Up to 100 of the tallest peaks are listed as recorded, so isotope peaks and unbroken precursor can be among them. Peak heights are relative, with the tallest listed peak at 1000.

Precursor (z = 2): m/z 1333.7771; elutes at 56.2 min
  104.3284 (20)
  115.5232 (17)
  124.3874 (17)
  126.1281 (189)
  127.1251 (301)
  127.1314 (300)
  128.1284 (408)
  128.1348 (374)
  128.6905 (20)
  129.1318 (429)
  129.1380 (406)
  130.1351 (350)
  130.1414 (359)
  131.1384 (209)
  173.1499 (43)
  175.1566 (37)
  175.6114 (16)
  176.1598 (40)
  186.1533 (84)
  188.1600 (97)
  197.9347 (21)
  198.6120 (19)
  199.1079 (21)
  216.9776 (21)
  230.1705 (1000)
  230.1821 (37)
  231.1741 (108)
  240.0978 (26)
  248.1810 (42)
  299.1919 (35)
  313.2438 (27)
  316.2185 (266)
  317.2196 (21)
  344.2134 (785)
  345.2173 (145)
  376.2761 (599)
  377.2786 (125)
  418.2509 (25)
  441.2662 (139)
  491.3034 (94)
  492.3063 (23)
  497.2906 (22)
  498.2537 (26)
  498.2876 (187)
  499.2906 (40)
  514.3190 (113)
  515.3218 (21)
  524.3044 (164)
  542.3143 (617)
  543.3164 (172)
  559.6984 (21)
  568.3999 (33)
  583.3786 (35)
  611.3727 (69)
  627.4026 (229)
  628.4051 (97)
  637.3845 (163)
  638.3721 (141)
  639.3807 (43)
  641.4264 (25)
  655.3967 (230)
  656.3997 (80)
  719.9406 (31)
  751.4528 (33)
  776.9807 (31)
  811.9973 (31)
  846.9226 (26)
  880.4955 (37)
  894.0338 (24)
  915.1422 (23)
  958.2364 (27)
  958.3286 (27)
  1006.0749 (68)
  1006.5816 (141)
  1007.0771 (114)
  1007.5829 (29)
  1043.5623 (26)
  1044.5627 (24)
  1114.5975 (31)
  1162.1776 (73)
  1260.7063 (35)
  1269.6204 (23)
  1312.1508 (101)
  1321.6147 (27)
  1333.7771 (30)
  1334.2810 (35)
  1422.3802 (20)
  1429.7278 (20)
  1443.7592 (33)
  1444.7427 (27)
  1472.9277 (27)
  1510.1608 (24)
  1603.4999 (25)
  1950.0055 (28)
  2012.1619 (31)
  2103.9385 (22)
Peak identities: 376.2761 y1+, 491.3034 y2+, 638.3721 y3+, 751.4528 y4+, 880.4955 y5+, 1043.5623 y6+, 1114.5975 y7+, 1443.7592 y10+, 1006.0749 y13++, 344.2134 b1+, 441.2662 b2+, 542.3143 b3+, 655.3967 b4+, 719.9406 b9++, 811.9973 b11++, 524.3044 b3-H2O+, 637.3845 b4-H2O+, 316.2185 a1+, 514.3190 a3+, 627.4026 a4+, 199.1079 PT internal, 568.3999 PLK[TMT6plex] internal, 230.1705 cleaved tag, 126.1281 tag reporter, 127.1251 tag reporter, 127.1314 tag reporter, 128.1284 tag reporter, 128.1348 tag reporter, 129.1318 tag reporter, 129.1380 tag reporter, 130.1351 tag reporter, 130.1414 tag reporter, 131.1384 tag reporter, 231.1741 cleaved tag M+1, 317.2196 a1+ M+1, 345.2173 b1+ M+1, 377.2786 y1+ M+1, 492.3063 y2+ M+1, 515.3218 a3+ M+1, 543.3164 b3+ M+1, 628.4051 a4+ M+1, 639.3807 y3+ M+1, 656.3997 b4+ M+1, 1006.5816 y13++ M+1, 1007.0771 y13++ M+2, 1007.5829 y13++ M+3, 1044.5627 y6+ M+1
Matches:
1. [TMT6plex]-NPTIPLK[TMT6plex]SELAYEIFDK[TMT6plex] picked at isotope +1 [0.99]
Calculated mass: 2664.5347 Da
Share of listed intensity explained: 84%
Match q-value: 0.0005

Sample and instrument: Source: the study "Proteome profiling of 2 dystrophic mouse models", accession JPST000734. Organism(s): Mus musculus. Conditions of this sample: strain: C57BL/6 background; material: tibialis anterior muscle; health: mixed: healthy and Duchenne muscular dystrophy models; time: 16 weeks of age; multiplexed genotypes: wild type, mdx, mdx52 (3 mice each); fraction: IEF fraction 71. Proteolysis: trypsin. Fragmentation: HCD; instrument: Q Exactive.